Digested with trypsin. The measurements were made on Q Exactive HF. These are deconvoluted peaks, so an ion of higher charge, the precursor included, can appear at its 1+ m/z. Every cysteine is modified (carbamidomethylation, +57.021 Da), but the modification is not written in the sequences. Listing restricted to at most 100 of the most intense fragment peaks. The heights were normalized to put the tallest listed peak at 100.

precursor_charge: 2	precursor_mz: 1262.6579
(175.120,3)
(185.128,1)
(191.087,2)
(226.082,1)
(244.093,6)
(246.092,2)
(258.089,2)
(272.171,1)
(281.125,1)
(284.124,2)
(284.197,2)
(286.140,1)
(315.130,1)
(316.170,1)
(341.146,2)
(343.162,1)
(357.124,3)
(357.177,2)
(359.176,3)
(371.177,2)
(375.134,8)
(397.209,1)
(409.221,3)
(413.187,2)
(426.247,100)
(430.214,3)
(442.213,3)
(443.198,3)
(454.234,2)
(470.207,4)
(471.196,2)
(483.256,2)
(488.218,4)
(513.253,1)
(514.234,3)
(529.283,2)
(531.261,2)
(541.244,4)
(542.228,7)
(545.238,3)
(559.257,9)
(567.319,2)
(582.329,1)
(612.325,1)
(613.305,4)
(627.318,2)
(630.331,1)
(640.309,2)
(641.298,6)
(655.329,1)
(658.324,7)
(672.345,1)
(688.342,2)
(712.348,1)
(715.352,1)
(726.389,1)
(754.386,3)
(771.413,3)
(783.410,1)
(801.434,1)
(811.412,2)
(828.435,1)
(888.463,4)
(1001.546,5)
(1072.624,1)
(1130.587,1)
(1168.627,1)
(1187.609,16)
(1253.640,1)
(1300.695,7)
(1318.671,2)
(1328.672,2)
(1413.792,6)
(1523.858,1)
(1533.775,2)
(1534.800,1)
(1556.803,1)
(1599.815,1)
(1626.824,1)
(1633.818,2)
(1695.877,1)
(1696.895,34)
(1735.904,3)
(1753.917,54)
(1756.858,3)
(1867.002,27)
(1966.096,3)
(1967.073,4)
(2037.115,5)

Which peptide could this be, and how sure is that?
* ENMLAVLGPGELIGELSLFDPGPR | 0.99

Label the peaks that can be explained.
y1	175.120
y2	272.171
y4	426.247
y6	688.342
y7	801.434
y8	888.463
y9	1001.546
y10	1130.587
y11	1187.609
y12	1300.695
y13	1413.792
y16	1696.895
y17	1753.917
y18	1867.002
y20	2037.115
b2	244.093
b3	375.134
b4	488.218
b5	559.257
b6	658.324
b7	771.413
b8	828.435
y4-NH3	409.221
y7-H2O	783.410
y17-H2O	1735.904
b2-H2O	226.082
b3-H2O	357.124
b4-H2O	470.207
b4-NH3	471.196
b5-H2O	541.244
b5-NH3	542.228
b6-H2O	640.309
b6-NH3	641.298
b7-NH3	754.386
b8-NH3	811.412
a5	531.261
a6	630.331
internal LA	185.128
internal NM	246.092
internal PGE	284.124
internal LAV	284.197
internal MLA	316.170
internal GPGE	341.146
internal NML	359.176
internal PGEL	397.209
internal NMLA	430.214
internal PGELIG	567.319

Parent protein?
cAMP receptor protein (crp5, A0ABY3Z127), residues 66 to 89.

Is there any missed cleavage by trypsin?
Zero missed sites.